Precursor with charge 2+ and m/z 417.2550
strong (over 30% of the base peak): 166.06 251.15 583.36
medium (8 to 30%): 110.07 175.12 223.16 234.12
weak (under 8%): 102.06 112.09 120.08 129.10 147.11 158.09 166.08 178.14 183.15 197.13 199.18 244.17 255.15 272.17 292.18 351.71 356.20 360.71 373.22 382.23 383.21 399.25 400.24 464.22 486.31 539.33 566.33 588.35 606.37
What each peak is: y1 (175.12), y2 (272.17), y3 (373.22), y4 (486.31), y5 (583.36), y5 2+ (292.18), y6 2+ (360.71), b2 (251.15), y1-NH3 (158.09), y2-NH3 (255.15), y3-NH3 (356.20), y5-NH3 (566.33), y6-H2O 2+ (351.71), a2 (223.16), imm(H) (110.07), imm(R-NH3) (112.09)
Sequence: IHPITPR - 99%
Formula: C38H64N12O9; Matched intensity: 69%; Bond coverage: 6 of 6; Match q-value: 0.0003

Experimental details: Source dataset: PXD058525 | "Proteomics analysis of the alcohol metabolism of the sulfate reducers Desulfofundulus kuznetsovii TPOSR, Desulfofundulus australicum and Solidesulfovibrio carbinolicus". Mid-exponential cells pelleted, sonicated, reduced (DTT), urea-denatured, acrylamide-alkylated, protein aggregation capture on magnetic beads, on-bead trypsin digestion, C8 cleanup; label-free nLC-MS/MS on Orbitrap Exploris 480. Recorded for this sample: material: cells; genotype: wild type; treatment: electron donor: methanol; dose: 20 mM; medium: sulfate basal medium with cobalt and vitamin B12; time: mid-exponential phase. The proteins underwent trypsin digestion. The measurements used Orbitrap Exploris 480 as the mass spectrometer and HCD for fragmentation.